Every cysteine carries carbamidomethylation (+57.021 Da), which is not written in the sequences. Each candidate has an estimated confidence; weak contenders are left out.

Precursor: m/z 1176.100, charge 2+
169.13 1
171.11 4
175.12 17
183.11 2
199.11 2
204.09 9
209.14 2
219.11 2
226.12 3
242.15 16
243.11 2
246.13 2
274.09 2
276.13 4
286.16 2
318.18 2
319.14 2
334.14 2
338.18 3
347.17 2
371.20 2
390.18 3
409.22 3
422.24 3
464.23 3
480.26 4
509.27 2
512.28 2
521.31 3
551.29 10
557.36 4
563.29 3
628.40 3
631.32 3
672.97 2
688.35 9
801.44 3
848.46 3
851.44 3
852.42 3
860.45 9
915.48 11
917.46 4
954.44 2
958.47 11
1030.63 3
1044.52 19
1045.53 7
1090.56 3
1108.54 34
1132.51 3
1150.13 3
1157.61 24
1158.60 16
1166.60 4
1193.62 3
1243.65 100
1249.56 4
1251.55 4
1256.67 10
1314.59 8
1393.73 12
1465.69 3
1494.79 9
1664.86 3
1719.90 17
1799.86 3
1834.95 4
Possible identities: {"AVAFQNPQTHVIENLHAAAYR selected as M+1": "70%", "AVAFQN[Deamidated]PQTHVIENLHAAAYR": "10%", "AVAFQ[Deamidated]NPQTHVIENLHAAAYR": "10%"}
From protein: Cytochrome b-c1 complex subunit 2, mitochondrial (UQCRC2, P22695) | Observed mass: 2350.185 Da (M+1 peak)
Peak labels under the best match: y1+ 175.12 | y2+ 338.18 | y3+ 409.22 | y4+ 480.26 | y5+ 551.29 | y6+ 688.35 | y7+ 801.44 | y8+ 915.48 | y9+ 1044.52 | y10+ 1157.61 | y11+ 1256.67 | y12+ 1393.73 | y13+ 1494.79 | y15+ 1719.90 | y15++ 860.45 | y16++ 917.46 | y19++ 1090.56 | b2+ 171.11 | b3+ 242.15 | b6+ 631.32 | b11+ 1193.62 | y15-H2O++ 851.44 | b4-H2O+ 371.20 | prec-H2O++ 1166.60 | int AF 219.11 | int PQ 226.12 | int QN 243.11 | int FQ 276.13 | int VAF 318.18 | int AFQ 347.17 | int FQN 390.18 | int PQTH 464.23 | int PQTHV 563.29

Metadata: The analysed material came from Homo sapiens. Experimental condition: material: colon mucosa biopsy (sigmoid); clinical group: healthy control; method: nanoLC C18, Q Exactive Plus, positive DDA, label-free. The digest was prepared with trypsin. Ions fragmented via HCD.